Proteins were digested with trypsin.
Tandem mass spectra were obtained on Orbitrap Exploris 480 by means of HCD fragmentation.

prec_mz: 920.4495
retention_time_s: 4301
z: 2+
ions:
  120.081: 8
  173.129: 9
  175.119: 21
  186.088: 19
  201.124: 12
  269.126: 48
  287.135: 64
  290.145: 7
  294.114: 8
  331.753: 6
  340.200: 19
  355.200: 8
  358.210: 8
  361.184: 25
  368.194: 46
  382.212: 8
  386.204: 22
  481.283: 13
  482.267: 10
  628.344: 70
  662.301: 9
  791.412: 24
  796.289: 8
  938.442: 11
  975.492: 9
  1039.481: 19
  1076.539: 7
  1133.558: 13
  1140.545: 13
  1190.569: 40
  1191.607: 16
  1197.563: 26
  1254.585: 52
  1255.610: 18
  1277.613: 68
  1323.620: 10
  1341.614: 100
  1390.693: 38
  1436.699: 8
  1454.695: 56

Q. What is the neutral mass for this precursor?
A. By the relation M = (m/z − 1.00728) × 2, M is 1838.884 Da.

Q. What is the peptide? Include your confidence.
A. ANTVLSGGTTM[Oxidation]YPGIADR [99%]

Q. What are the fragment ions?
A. int. TV-28 = 173.129, y1 = 175.119, b2 = 186.088, int. TV = 201.124, b3-18 = 269.126, b3 = 287.135, y2 = 290.145, a4 = 358.210, y3 = 361.184, b4-18 = 368.194, b4 = 386.204, b5-18 = 481.283, b5-17 = 482.267, y6 = 628.344, y13-18^2 = 662.301, y7 = 791.412, y8 = 938.442, y9-64 = 975.492, y9 = 1039.481, y10-64 = 1076.539, y11-64 = 1133.558, y10 = 1140.545, y11 = 1197.563, y12 = 1254.585, y13-64 = 1277.613, y13 = 1341.614, y14-64 = 1390.693, y14-18 = 1436.699, y14 = 1454.695

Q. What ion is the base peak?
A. The peak at m/z 1341.614 belongs to y13, i.e. the last 13 residues (SGGTTMYPGIADR), charge 1+.

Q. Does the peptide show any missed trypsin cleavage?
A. No.